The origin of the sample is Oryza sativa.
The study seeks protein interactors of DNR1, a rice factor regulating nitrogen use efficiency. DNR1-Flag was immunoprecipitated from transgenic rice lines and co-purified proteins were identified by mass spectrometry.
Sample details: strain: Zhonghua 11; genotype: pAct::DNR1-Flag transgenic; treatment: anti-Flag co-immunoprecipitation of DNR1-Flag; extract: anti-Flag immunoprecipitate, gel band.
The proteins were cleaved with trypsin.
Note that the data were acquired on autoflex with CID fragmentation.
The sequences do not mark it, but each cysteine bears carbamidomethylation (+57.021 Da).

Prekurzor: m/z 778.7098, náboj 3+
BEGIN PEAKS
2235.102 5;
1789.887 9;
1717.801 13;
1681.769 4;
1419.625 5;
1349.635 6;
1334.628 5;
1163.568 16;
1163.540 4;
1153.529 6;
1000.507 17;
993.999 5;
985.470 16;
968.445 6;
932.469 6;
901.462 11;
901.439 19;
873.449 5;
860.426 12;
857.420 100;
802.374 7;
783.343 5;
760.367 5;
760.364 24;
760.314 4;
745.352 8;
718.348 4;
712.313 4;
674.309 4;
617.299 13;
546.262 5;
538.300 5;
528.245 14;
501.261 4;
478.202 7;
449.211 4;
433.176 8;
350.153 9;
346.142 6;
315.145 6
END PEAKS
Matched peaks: 760.367 is y7, 857.420 is y8, 985.470 is y9, 1334.628 is y11, 346.142 is b3, 433.176 is b4, 546.262 is b5, 617.299 is b6, 745.352 is b7, 802.374 is b8, 901.439 is b9, 1000.507 is b10, 1163.568 is b11, 1349.635 is b12, 968.445 is y9-NH3, 1153.529 is y10-H2O, 528.245 is b5-H2O, 873.449 is a9, 315.145 is internal WQ
Suggested sequence: DVMSLAQGVVYWQPPEAAMNK [confident]
Molecular formula: C104H160N26O31S2; Calculated mass: 2333.1184 Da; Mass error: -4.6 ppm; Matched intensity: 64%; Bonds covered: 12 of 20; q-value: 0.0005; Precursor neutral mass: 2333.108 Da; Stretches of unproven order: D1-M3, P15-K21